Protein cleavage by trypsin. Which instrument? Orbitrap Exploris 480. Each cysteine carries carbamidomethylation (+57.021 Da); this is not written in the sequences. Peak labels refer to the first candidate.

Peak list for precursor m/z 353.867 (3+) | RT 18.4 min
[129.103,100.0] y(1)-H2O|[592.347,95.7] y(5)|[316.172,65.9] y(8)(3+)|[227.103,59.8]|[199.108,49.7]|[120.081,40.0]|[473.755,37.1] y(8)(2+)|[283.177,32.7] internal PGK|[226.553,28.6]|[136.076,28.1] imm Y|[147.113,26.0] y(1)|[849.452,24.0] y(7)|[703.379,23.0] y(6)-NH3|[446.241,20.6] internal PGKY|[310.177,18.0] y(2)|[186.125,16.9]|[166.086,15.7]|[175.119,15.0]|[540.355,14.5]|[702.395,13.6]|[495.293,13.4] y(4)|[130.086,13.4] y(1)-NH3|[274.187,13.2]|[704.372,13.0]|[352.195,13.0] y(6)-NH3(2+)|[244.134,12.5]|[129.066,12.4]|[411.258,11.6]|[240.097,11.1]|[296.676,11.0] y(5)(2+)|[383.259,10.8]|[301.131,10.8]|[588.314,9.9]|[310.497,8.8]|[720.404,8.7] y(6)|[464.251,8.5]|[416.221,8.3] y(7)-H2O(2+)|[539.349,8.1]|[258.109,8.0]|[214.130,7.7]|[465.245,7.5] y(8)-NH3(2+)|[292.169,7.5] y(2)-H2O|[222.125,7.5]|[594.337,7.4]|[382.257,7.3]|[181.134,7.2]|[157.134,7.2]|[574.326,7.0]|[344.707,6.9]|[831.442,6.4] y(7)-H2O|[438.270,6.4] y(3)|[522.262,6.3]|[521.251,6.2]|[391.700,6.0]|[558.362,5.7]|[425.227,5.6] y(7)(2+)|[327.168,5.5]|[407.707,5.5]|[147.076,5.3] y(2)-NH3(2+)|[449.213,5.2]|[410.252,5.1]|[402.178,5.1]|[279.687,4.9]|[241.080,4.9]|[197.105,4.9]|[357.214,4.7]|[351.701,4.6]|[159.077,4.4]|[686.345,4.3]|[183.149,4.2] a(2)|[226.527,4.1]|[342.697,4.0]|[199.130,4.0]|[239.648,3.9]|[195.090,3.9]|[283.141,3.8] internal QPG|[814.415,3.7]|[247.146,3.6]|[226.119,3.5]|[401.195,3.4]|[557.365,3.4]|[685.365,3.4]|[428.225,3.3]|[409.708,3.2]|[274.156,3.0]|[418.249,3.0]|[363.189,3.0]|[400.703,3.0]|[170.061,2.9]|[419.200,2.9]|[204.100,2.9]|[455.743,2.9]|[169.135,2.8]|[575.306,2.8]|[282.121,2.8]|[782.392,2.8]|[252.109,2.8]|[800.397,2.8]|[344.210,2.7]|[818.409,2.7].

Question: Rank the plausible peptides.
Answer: LPEQPGKYK (secure, 99%)